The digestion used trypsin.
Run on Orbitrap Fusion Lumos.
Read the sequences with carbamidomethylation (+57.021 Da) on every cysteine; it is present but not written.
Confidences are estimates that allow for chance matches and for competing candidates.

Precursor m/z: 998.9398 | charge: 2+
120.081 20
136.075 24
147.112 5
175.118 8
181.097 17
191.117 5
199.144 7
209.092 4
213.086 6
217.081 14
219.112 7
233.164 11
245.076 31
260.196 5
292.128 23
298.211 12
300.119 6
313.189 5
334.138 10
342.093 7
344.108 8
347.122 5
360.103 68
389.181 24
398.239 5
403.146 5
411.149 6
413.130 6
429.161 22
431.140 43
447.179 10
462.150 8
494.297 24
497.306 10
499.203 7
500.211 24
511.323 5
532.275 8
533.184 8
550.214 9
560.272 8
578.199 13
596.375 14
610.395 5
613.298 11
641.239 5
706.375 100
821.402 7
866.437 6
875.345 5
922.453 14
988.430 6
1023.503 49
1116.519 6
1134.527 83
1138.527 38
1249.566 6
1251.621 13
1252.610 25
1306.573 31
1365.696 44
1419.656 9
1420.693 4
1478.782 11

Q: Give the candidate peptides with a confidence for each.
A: DEDAFLGDPDTDPDSFLK (confidence 99%)

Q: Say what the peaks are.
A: {"706.375": "y6", "1134.527": "y10", "360.103": "b3", "431.140": "b4", "245.076": "b2", "1306.573": "y12", "494.297": "y4", "429.161": "internal DPDT", "120.081": "Imm-F", "217.081": "a2", "922.453": "y8", "334.138": "internal DAF", "1419.656": "y13", "560.272": "internal PDSFL", "219.112": "internal AF", "821.402": "y7", "342.093": "b3-H2O", "213.086": "internal DP", "1116.519": "y10-H2O", "413.130": "b4-H2O", "300.119": "internal PDS", "403.146": "a4", "641.239": "internal PDTDPD", "260.196": "y2", "147.112": "y1", "191.117": "internal AF-CO"}

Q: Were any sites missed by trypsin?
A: There are none.

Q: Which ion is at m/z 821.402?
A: m/z 821.402 is due to y7, that is, the last 7 residues (DPDSFLK), charge 1+.

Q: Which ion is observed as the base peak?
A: The peak at m/z 706.375 belongs to y6, i.e. the last 6 residues (PDSFLK), charge 1+.

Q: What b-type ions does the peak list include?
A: b2, b3 and b4.